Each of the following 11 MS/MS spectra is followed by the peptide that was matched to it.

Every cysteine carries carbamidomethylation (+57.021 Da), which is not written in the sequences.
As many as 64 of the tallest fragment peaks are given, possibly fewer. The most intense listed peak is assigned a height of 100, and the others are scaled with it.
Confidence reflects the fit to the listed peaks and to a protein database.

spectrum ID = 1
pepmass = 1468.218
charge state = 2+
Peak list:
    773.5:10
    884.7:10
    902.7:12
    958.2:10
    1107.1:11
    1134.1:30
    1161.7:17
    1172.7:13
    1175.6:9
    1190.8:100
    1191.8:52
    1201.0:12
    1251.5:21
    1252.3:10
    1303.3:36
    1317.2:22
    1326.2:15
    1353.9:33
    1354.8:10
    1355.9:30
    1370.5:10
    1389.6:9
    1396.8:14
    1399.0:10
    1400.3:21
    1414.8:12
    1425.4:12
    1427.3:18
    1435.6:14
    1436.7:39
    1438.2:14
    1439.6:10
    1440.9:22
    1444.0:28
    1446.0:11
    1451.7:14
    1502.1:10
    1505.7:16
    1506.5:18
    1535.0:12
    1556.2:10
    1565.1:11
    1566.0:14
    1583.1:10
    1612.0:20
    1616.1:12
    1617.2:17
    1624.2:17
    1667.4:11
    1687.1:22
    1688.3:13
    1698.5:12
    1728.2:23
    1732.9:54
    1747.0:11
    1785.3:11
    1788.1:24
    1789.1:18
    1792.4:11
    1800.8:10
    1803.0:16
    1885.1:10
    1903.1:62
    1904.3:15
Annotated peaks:
- y11, 1190.8
- y17, 1903.1
- y11 iso1, 1191.8
- y12, 1353.9
- y16, 1788.1
- y15, 1687.1
- y16 iso1, 1789.1
- b17, 1803.0
- y17 iso1, 1904.3
- b9-H2O, 902.7
- y17-H2O, 1885.1
- y12 iso1, 1354.8
Proposed peptide: TAIESGITFLDTADM[Oxidation]YGPYTNEILVGK [90%]
Bonds covered: 6 of 26

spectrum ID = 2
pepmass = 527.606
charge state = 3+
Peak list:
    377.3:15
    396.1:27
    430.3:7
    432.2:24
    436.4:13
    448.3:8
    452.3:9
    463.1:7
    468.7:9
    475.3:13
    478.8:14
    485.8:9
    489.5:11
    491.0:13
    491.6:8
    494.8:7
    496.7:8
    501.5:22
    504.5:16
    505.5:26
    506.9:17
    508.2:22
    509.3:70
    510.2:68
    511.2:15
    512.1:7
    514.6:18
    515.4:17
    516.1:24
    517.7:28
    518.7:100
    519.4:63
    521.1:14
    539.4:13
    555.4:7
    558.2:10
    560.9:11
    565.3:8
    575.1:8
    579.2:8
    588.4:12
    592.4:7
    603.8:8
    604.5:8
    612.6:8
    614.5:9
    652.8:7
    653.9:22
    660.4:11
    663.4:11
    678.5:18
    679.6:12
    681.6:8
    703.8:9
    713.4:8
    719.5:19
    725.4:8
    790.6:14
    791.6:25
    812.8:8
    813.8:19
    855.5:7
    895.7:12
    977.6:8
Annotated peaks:
- y4, 505.5
- b8, 791.6
- b9++, 432.2
- y6, 719.5
- b7, 678.5
- y3, 377.3
- b13++, 660.4
- b10++, 489.5
- y8++, 452.3
- b10, 977.6
- y5, 604.5
- b5-H2O, 448.3
Proposed peptide: AHGAEVIIADVQDSR [99%]
Bonds covered: 7 of 14
Organism: Selaginella moellendorffii

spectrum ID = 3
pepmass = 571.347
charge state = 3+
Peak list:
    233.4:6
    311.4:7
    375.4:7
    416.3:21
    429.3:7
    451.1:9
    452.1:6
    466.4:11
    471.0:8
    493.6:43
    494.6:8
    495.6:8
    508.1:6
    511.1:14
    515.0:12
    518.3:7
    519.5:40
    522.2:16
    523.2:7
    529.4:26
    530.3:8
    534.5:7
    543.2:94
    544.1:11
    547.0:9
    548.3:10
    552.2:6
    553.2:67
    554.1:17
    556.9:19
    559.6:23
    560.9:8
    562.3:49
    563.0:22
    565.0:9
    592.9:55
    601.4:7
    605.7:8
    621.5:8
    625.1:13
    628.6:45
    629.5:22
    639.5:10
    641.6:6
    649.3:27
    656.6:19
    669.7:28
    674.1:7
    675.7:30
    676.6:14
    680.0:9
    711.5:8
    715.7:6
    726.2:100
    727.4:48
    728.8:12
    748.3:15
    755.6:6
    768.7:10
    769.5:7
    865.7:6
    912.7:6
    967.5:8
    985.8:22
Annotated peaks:
- b14++, 726.2
- b10++, 543.2
- b5, 562.3
- y6, 628.6
- b9++, 493.6
- y10++, 519.5
- b6, 675.7
- b12++, 649.3
- y5, 529.4
- y6 iso1, 629.5
- b9, 985.8
- y4, 416.3
- b6 iso1, 676.6
- y5 iso1, 530.3
- y9++, 471.0
- b4++, 233.4
Proposed peptide: HTLLPLPNVVVIPGSR [99%]
Bonds covered: 9 of 15

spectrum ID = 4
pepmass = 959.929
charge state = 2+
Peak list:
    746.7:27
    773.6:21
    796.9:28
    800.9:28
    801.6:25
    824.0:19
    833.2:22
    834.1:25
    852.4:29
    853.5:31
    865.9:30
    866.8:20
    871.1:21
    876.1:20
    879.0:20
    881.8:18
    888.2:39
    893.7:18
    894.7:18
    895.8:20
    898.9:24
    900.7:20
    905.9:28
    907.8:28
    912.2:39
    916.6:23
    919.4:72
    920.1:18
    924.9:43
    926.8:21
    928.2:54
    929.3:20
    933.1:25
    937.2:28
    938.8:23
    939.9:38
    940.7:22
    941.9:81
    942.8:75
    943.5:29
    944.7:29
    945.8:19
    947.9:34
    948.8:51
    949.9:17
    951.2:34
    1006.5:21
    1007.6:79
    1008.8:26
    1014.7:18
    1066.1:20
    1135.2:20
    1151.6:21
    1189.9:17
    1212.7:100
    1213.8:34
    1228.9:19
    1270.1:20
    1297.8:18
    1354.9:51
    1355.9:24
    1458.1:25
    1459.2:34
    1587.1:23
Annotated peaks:
- y8, 1007.6
- y11, 1354.9
- p-H2O++, 951.2
- y6, 746.7
- y8 iso1, 1008.8
- y11 iso1, 1355.9
- y15++, 916.6
- y7, 893.7
Proposed peptide: SMFAQSM[Oxidation]INM[Oxidation]GNIEWK [90%]
Bonds covered: 5 of 15

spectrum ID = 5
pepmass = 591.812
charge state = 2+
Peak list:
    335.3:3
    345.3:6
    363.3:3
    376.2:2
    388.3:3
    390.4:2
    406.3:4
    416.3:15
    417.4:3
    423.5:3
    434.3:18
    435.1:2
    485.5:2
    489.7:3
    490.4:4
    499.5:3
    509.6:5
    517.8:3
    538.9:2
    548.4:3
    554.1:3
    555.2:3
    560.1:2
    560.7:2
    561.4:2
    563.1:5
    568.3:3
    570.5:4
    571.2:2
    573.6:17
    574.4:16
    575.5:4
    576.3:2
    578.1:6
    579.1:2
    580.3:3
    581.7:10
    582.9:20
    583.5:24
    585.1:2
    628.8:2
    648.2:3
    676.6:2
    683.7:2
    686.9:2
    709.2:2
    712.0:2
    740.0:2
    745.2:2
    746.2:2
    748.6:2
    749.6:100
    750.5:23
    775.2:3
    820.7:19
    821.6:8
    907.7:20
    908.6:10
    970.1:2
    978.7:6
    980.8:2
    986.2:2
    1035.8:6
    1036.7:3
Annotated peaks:
- y7, 749.6
- y7 iso1, 750.5
- p-H2O++, 582.9
- y9, 907.7
- y8, 820.7
- b5, 434.3
- b5-H2O, 416.3
- y9 iso1, 908.6
- y5, 581.7
- y8 iso1, 821.6
- b4-H2O, 345.3
- y10, 978.7
- y11, 1035.8
- b4, 363.3
- a4, 335.3
- y3, 423.5
Proposed peptide: FGASAPAGTLYK [99%]
Bonds covered: 7 of 11

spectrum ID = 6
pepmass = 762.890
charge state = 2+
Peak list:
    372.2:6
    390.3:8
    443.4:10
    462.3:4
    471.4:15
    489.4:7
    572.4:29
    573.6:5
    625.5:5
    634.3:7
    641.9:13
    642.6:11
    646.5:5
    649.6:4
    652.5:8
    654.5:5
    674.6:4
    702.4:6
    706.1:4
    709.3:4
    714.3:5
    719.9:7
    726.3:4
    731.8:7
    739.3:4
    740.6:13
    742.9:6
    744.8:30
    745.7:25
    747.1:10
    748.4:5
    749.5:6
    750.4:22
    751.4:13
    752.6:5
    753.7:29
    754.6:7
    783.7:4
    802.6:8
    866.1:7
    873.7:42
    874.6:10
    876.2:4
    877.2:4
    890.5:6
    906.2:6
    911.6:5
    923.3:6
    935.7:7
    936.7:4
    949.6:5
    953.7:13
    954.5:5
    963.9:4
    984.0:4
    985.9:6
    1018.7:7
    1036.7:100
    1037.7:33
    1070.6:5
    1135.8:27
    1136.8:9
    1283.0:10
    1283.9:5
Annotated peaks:
- y9, 1036.7
- y8, 873.7
- y9 iso1, 1037.7
- y6, 572.4
- y10, 1135.8
- b4-H2O, 471.4
- y11++, 641.9
- b7, 953.7
- y7-H2O, 740.6
- y11, 1283.0
- y8 iso1, 874.6
- y10 iso1, 1136.8
- b5, 652.5
- b3, 390.3
- b4, 489.4
- b7-H2O, 935.7
- y9-H2O, 1018.7
- b6-H2O, 749.5
- y11 iso1, 1283.9
- y6 iso1, 573.6
- b7 iso1, 954.5
- b7-H2O iso1, 936.7
Proposed peptide: ELFVYDWPGGTLK [90%]
Bonds covered: 5 of 12

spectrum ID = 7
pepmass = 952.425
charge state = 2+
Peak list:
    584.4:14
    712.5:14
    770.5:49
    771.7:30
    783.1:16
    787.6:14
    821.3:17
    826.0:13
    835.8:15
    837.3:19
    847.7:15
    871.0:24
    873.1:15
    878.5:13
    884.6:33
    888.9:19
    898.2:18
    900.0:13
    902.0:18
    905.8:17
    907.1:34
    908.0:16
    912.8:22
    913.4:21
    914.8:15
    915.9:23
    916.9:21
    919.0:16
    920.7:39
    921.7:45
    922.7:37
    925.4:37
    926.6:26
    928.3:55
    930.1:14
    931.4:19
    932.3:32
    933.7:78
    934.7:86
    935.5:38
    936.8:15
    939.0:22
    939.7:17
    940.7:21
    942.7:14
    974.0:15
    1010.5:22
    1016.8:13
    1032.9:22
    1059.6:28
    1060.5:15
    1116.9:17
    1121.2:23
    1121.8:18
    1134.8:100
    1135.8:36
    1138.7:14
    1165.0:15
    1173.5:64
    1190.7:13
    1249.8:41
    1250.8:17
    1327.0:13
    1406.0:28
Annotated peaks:
- y10, 1134.8
- b8, 770.5
- y11, 1249.8
- y8, 922.7
- y10 iso1, 1135.8
- b8 iso1, 771.7
- y13, 1406.0
- y11 iso1, 1250.8
- b12-H2O, 1138.7
Proposed peptide: APNTDGVDPDSSSNVCIR [90%]
Bonds covered: 4 of 17

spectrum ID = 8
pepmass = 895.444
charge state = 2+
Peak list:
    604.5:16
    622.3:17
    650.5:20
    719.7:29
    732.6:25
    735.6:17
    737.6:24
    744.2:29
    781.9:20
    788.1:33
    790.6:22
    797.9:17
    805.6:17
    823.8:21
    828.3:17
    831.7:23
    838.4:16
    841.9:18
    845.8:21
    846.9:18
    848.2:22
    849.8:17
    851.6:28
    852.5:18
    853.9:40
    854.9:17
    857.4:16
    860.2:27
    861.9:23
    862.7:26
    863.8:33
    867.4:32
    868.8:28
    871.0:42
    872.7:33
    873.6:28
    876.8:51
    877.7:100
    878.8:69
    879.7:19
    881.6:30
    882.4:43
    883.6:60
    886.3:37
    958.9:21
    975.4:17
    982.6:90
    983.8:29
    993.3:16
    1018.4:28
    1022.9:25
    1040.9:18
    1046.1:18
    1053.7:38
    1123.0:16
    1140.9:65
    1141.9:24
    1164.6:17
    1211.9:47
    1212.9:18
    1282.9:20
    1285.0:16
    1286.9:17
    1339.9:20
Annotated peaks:
- y9, 982.6
- y11, 1140.9
- y12, 1211.9
- y10, 1053.7
- p-H2O++, 886.3
- y17++, 867.4
- y9 iso1, 983.8
- y15++, 744.2
- b8-H2O, 719.7
- y7, 732.6
- b8, 737.6
- y11 iso1, 1141.9
- b9-H2O, 790.6
- y14, 1339.9
- b7, 650.5
- y13, 1282.9
- y12 iso1, 1212.9
- y6, 604.5
Proposed peptide: GFVFGAASASYQVEGATK [99%]
Bonds covered: 10 of 17

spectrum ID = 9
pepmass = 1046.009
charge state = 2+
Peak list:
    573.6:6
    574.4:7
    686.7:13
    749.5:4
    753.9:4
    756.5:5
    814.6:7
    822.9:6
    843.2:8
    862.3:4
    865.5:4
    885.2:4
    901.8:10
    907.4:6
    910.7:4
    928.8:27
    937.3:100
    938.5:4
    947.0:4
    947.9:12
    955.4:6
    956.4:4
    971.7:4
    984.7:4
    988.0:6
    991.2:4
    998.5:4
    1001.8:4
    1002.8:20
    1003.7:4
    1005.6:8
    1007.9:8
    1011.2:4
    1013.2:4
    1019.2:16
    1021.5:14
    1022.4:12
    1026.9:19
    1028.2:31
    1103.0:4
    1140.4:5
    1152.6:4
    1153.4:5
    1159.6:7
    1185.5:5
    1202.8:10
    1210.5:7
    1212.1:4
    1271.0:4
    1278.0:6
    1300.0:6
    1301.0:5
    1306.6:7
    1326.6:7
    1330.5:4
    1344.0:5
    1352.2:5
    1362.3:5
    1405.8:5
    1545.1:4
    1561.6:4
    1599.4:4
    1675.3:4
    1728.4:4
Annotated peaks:
- y17++, 937.3
- y9, 1002.8
- y6, 686.7
- y8, 901.8
- y11, 1202.8
- y7, 814.6
- y5, 573.6
- y12-H2O, 1300.0
- b12, 1278.0
- b13, 1405.8
- b7-H2O, 756.5
- y9 iso1, 1003.7
Proposed peptide: FAPTNQDDTVTSQLQNGVR [90%]
Bonds covered: 7 of 18

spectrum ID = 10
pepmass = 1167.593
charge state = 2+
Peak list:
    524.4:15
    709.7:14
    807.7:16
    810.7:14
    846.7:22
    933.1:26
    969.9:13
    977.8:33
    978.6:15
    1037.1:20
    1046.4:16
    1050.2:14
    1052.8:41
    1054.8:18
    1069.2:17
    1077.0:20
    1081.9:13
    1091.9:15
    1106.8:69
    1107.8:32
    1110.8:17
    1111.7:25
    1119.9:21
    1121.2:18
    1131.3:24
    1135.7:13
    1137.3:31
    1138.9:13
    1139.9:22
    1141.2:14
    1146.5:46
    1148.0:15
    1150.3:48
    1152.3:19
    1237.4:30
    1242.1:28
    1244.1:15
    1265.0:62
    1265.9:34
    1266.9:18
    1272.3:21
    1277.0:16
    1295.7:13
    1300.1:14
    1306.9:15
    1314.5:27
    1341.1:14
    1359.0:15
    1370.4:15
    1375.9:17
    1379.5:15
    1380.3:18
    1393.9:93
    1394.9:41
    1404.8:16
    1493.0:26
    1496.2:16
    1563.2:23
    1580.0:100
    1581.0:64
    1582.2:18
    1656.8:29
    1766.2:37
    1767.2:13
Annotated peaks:
- y15, 1580.0
- y13, 1393.9
- y10, 1106.8
- y15 iso1, 1581.0
- y12, 1265.0
- y13 iso1, 1394.9
- b10-H2O, 1052.8
- y17, 1766.2
- y12 iso1, 1265.9
- y9, 977.8
- y10 iso1, 1107.8
- y14, 1493.0
- y8, 846.7
- b11-H2O, 1139.9
- y20++, 1054.8
- y13-H2O, 1375.9
- y9 iso1, 978.6
- y17 iso1, 1767.2
Proposed peptide: IINDISVSVESAEMDTEGLIAK [90%]
Bonds covered: 9 of 21
Organism: Selaginella moellendorffii

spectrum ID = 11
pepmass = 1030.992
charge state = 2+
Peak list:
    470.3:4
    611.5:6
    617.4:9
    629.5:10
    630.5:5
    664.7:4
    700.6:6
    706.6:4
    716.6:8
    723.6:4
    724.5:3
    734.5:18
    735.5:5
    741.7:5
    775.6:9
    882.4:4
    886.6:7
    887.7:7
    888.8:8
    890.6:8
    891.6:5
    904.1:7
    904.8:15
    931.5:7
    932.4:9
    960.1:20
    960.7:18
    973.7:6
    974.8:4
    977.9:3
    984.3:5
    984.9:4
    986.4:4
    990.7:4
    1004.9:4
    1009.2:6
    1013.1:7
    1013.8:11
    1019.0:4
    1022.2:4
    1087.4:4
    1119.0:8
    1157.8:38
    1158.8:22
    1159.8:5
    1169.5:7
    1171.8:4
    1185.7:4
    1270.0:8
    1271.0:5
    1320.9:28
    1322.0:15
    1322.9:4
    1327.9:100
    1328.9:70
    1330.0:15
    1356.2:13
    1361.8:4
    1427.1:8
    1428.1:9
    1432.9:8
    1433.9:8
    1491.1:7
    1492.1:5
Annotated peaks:
- y12, 1327.9
- y12 iso1, 1328.9
- b10-H2O, 1157.8
- b10-H2O iso1, 1158.8
- b6, 734.5
- y6, 629.5
- b5-H2O, 617.4
- b6-H2O, 716.6
- y13, 1427.1
- b12, 1432.9
- y8, 886.6
- a8, 931.5
- y9, 973.7
- y7, 700.6
- y6-H2O, 611.5
- y6 iso1, 630.5
- b6 iso1, 735.5
- y12++, 664.7
- y9 iso1, 974.8
- p-H2O++, 1022.2
- a6, 706.6
- b4-H2O, 470.3
- b11, 1361.8
Proposed peptide: EWDGFVPQESWAPNGTIK [90%]
Bonds covered: 6 of 17
Organism: Selaginella moellendorffii

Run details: The sample was obtained from Selaginella moellendorffii. enzyme=trypsin. Data acquired on Orbitrap Fusion Lumos. Fragment masses are of low resolution, good to about 0.5 m/z.